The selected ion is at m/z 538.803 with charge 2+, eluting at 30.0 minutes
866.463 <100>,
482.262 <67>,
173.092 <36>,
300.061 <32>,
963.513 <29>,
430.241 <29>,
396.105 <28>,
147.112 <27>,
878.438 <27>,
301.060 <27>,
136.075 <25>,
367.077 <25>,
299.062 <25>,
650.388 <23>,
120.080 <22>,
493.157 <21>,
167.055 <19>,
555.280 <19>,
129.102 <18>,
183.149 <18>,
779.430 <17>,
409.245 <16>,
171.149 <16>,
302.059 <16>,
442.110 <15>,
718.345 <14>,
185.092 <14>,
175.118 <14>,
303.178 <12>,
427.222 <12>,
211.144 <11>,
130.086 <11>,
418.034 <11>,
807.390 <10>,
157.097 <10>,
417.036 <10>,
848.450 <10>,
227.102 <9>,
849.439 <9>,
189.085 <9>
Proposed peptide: LPSELQYVK
Confidence in the match: secure
Backbone bonds with an ion: 6 of 8
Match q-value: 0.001
Precursor neutral mass: 1075.591 Da
Interpreted peaks: 129.102 is y(1)-H2O, 130.086 is y(1)-NH3, 136.075 is Y immonium, 147.112 is y(1), 157.097 is internal-PS-CO, 183.149 is a(2), 185.092 is internal-PS, 211.144 is b(2), 409.245 is y(3), 427.222 is b(4), 482.262 is y(8)²⁺, 555.280 is internal-PSELQ, 650.388 is y(5), 718.345 is internal-PSELQY, 779.430 is y(6), 848.450 is y(7)-H2O, 849.439 is y(7)-NH3, 866.463 is y(7), 963.513 is y(8)

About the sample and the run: The proteins were cleaved with trypsin. Measured on Q Exactive HF (HCD).